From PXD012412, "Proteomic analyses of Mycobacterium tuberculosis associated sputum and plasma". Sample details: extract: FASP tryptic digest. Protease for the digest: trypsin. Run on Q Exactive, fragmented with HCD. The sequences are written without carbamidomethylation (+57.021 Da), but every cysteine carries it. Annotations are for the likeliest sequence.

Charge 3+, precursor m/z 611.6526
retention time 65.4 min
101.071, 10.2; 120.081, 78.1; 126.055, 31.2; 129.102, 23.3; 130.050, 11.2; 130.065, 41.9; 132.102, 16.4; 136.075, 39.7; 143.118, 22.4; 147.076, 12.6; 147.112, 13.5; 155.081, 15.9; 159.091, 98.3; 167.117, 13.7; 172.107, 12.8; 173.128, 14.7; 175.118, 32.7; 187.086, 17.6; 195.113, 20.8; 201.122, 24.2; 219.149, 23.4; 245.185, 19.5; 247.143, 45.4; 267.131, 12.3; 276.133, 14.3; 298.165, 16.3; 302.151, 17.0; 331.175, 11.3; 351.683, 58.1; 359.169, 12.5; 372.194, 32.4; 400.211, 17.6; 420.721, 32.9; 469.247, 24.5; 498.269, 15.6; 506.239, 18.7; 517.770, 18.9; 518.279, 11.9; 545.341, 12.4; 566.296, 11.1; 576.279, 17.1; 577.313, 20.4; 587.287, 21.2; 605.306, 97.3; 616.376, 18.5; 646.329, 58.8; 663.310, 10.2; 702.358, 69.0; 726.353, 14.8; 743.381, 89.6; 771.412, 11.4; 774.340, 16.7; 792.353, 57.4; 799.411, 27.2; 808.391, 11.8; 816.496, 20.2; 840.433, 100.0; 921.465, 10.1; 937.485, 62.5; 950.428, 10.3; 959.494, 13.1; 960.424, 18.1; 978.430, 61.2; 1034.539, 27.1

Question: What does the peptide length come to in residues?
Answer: Number of residues: 18.

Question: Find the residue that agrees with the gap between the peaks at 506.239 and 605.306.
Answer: A residue mass of 99.068, that of valine (V), matches the observed gap of 99.067.

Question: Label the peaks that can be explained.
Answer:
ion	m/z
y1	175.118
y6	646.329
y7	743.381
y7^2	372.194
y8	840.433
y8^2	420.721
y9	937.485
y9^2	469.247
y10	1034.539
y10^2	517.770
y11^2	566.296
b3	302.151
b4	359.169
b5	506.239
b6	605.306
b7	702.358
b8	799.411
y7-17	726.353
b2-18	187.086
a4	331.175
a6	577.313
a8	771.412
internal GP	155.081
internal PP-28	167.117
internal PP	195.113
internal FV-28	219.149
internal FV	247.143
internal PGFVP	498.269
imm F	120.081
imm Y	136.075

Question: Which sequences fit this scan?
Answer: FGPGFVPPPPPPPYGPGR (prob. 99%)

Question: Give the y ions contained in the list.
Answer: y1, y6, y7, y8, y9, y10 and y11.

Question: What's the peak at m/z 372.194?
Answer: The annotation at m/z 372.194 is y7^2, which stands for the last 7 residues (PPYGPGR), charge 2+.

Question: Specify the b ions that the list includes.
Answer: b3, b4, b5, b6, b7 and b8.